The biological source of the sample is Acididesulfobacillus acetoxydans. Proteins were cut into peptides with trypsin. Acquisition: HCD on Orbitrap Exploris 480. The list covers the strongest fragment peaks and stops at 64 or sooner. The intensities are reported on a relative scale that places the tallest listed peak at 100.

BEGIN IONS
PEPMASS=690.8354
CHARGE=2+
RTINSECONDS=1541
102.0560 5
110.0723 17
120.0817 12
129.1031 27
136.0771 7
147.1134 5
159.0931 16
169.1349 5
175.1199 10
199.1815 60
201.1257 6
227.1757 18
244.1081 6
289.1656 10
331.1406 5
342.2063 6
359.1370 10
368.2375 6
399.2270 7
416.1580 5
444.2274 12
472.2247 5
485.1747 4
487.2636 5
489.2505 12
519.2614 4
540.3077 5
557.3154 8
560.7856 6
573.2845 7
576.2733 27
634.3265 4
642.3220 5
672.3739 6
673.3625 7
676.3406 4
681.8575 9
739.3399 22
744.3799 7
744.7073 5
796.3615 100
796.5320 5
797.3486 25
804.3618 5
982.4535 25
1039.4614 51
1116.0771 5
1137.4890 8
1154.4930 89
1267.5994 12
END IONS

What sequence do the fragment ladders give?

The precursor sits at m/z 690.8354 with charge 2+, so the neutral mass is 1379.656 Da.

The y series is read from the C-terminus and starts from water plus a proton (19.018):
y1 175.1199: +156.1021 = R
y2 289.1656: +114.0457 = N
y4 489.2505: +200.0849 = maybe A + E; order not shown
y5 576.2733: +87.0228 = S
y6 739.3399: +163.0666 = Y
y7 796.3615: +57.0216 = G
y8 982.4535: +186.0920 = W
y9 1039.4614: +57.0079 = G
y10 1154.4930: +115.0316 = D
How far from the last y ion to MH+? 226.17 = possibly L/I + L/I

Stepping through the b ions from the N-terminus, beginning from a proton (1.007):
b2 227.1757: +226.1684 = possibly L/I + L/I
b3 342.2063: +115.0306 = D
b4 399.2270: +57.0207 = G
b6 642.3220: +243.0950 = maybe D + Q, or E + N, or G + W; order not shown

Result: <226.1684>DGWGYS<200.0849>NR, incomplete where a mass is shown.

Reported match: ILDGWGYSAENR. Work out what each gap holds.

IL accounts for the 226.1684 gap (calc. 226.168).
AE accounts for the 200.0849 gap (calc. 200.080).
Calculated mass 1379.647 Da; observed 1379.656 Da.

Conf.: confident, 99%
Ions assigned: 175.1199: y1, 289.1656: y2, 489.2505: y4, 576.2733: y5, 739.3399: y6, 796.3615: y7, 982.4535: y8, 1039.4614: y9, 1154.4930: y10, 1267.5994: y11, 227.1757: b2, 342.2063: b3, 399.2270: b4, 642.3220: b6, 472.2247: y4-NH3, 199.1815: a2, 244.1081: int(GW), 359.1370: int(DGW), 416.1580: int(DGWG), 102.0560: Imm-E, 136.0771: Imm-Y, 159.0931: Imm-W